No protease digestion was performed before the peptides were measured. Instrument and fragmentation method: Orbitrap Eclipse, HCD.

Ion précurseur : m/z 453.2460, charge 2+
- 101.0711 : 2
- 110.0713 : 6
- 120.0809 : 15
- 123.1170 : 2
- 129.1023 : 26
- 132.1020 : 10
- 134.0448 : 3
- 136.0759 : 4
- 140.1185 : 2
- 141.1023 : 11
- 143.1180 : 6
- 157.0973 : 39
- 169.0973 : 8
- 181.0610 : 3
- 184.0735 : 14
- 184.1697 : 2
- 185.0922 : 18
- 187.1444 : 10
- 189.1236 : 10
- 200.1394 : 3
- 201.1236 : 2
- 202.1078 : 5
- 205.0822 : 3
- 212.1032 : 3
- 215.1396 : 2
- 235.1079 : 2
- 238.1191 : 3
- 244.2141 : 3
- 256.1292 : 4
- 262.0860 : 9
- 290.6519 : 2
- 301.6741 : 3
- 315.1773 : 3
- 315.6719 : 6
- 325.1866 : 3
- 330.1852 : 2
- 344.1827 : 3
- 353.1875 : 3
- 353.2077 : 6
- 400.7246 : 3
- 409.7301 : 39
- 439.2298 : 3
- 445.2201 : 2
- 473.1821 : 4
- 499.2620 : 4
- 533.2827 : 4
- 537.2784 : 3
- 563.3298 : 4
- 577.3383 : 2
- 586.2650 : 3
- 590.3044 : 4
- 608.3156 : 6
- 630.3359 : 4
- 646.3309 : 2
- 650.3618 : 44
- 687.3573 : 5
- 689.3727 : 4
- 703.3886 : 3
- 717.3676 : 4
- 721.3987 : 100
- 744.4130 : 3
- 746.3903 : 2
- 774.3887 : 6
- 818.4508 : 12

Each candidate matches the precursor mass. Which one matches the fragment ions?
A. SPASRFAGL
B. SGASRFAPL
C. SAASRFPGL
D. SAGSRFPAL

Option A. Matches (b and y ions) = 13 for A, 4 for B, 6 for C and 4 for D.

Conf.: 0.99
Peaks accounted for: 721.40 y7+ | 650.36 y6+ | 157.10 a2+ | 409.73 y8++ | 185.09 b2+ | 120.08 F immonium | 818.45 y8+ | 141.10 internal PA-CO | 132.10 y1+ | 189.12 y2+ | 169.10 internal PA | 774.39 b8+ | 499.26 b5+ | 256.13 b3+ | 563.33 y5+ | 717.37 b7+ | 630.34 internal PASRFA | 689.37 a7+ | 400.72 y8-H2O++ | 238.12 b3-H2O+ | 315.18 internal ASR | 703.39 y7-H2O+ | 746.39 a8+ | 646.33 b6+